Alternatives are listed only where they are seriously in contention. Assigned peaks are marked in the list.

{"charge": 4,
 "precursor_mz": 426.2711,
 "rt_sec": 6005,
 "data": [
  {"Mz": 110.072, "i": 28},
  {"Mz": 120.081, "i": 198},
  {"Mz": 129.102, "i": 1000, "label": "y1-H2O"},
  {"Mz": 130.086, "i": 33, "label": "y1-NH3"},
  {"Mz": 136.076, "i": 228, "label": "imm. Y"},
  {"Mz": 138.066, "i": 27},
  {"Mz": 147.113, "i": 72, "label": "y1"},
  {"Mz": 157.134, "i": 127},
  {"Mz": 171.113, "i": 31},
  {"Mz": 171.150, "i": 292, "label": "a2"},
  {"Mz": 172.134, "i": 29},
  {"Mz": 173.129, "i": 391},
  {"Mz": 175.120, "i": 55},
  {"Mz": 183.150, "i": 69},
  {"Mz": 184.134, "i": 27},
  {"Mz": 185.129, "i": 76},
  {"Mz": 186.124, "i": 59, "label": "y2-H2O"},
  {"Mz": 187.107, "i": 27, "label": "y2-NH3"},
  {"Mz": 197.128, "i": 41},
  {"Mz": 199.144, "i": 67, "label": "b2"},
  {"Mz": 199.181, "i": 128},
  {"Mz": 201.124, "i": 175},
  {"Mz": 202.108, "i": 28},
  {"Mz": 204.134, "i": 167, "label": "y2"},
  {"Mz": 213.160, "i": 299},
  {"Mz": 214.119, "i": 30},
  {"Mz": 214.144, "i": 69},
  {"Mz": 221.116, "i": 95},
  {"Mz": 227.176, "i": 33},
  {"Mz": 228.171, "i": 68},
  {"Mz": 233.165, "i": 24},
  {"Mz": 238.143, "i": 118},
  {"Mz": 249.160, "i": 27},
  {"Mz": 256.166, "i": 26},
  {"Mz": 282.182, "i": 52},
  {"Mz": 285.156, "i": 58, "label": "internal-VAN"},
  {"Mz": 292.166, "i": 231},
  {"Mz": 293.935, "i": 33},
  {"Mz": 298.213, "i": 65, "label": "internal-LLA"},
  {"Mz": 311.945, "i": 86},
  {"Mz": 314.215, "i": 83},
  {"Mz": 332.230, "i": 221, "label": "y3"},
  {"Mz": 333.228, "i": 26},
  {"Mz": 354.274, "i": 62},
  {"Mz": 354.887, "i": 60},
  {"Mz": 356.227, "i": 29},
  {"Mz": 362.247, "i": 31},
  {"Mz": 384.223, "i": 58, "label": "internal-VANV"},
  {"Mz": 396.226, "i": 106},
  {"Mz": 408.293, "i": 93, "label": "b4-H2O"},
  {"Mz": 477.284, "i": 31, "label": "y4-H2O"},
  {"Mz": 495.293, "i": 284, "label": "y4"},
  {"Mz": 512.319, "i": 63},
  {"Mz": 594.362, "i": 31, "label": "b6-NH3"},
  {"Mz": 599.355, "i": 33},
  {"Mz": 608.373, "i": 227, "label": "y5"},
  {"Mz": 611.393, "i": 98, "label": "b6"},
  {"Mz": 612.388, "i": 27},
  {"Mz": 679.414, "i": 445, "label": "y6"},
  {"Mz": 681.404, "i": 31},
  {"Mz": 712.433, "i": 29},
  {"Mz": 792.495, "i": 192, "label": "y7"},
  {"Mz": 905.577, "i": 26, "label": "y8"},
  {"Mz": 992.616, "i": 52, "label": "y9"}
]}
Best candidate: VVKVANVSLLALYKGK
Probability: 99%
Precursor mass error: +0.0 ppm | Matched intensity: 54% | Bonds covered: 11 of 15 | From protein: Small ribosomal subunit protein uS12 (RPS23, P62266) | Protein positions: 122-137 | Species: Homo sapiens | Order not shown by the fragments: K3-N6

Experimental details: Source species: Homo sapiens. Sample conditions: material: primary fibroblasts; treatment: untreated control; extract: nuclear protein fraction; method: LC-MS/MS Q Exactive, data-dependent, label-free. Proteins were proteolysed with trypsin. Precursors were fragmented using HCD.